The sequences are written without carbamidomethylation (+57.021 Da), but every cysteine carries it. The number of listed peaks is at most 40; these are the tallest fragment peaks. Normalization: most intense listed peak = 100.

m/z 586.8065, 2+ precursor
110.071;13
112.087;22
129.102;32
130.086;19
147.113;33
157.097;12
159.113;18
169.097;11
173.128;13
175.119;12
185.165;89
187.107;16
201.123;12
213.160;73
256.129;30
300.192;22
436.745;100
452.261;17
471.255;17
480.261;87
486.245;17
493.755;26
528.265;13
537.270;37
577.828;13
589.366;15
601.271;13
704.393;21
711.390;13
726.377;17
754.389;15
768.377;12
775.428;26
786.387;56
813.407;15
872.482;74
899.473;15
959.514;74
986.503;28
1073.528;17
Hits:
- VSSLGKDW[+15.9949]HK (confidence 70%)
Precursor neutral mass: 1171.598 Da
Fragment matches: {"y6": 786.387, "y9 2+": 537.270, "y1": 147.113, "y1-H2O": 129.102, "b3-H2O": 256.129, "y8": 986.503, "y8 2+": 493.755, "y1-NH3": 130.086, "a2": 159.113, "y9": 1073.528, "y3": 486.245, "b2": 187.107, "y7": 899.473, "y4": 601.271, "y9-H2O 2+": 528.265, "H immonium": 110.071, "y6-H2O": 768.377, "b2-H2O": 169.097}

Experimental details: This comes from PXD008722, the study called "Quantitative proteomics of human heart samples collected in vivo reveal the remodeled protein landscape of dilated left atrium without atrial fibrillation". Source species: Homo sapiens. Recorded for this sample: material: right atrium biopsy; clinical group: mitral valve regurgitation; fraction: 9. Enzyme used for proteolysis: trypsin. Precursors were fragmented using HCD; instrument: Q Exactive.